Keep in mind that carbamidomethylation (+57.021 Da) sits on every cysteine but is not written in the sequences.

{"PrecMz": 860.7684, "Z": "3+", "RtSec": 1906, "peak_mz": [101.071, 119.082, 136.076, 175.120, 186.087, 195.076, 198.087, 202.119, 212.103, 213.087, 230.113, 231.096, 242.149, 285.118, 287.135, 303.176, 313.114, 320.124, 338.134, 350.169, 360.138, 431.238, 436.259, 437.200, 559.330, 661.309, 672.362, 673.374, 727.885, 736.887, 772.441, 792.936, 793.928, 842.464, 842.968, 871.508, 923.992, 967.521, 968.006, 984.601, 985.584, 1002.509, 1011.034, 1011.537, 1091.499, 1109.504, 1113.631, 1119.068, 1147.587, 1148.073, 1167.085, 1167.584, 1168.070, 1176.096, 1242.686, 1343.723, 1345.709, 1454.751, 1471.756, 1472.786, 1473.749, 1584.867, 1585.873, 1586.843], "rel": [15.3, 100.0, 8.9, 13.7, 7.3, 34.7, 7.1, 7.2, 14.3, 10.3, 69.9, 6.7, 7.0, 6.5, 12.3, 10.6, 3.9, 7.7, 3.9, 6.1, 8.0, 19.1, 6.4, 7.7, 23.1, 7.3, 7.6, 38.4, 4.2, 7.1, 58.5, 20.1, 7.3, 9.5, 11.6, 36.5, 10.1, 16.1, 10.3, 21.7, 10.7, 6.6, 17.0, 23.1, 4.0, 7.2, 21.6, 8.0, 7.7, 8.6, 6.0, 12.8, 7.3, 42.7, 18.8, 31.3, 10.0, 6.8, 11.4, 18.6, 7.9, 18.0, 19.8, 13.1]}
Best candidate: TQGGSQ(+0.98)SSYVLQTEELVVNKQQR
ID confidence: confident
Not ruled out: none
Mods: deamidation on Q6
Theoretical neutral mass: 2579.2827 Da
Matched intensity: 73%
Protein: Semenogelin-2 (SEMG2, Q02383)
Taxon: Homo sapiens
What each peak is: immonium Q (101.071), immonium Y (136.076), y1 (175.120), internal-QG (186.087), a2 (202.119), b2-H2O (212.103), b2-NH3 (213.087), b2 (230.113), internal-TE (231.096), internal-LQ (242.149), b3 (287.135), y2 (303.176), internal-SSY-H2O (320.124), internal-SSY (338.134), internal-SYV (350.169), internal-TEE (360.138), y3 (431.238), y7++ (436.259), internal-SSYV (437.200), y4 (559.330), y11++ (672.362), y5 (673.374), y12-NH3++ (727.885), y6 (772.441), y13++ (792.936), y14++ (842.464), y14++ isotope (842.968), y7 (871.508), y15++ (923.992), y16++ (967.521), y8 (984.601), y17-NH3++ (1002.509), y17++ (1011.034), y17++ isotope (1011.537), b11-H2O (1091.499), b11 (1109.504), y9 (1113.631), y19++ (1119.068), y20++ (1147.587), y21-H2O++ (1167.085), y21-NH3++ (1167.584), y21++ (1176.096), y10 (1242.686), y11 (1343.723), y12-NH3 (1454.751), y13 (1584.867), y13 isotope (1585.873)

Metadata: The sample originates from Homo sapiens. Sample conditions: material: ejaculated spermatozoa. The protease used was trypsin. Note that fragmentation was by HCD.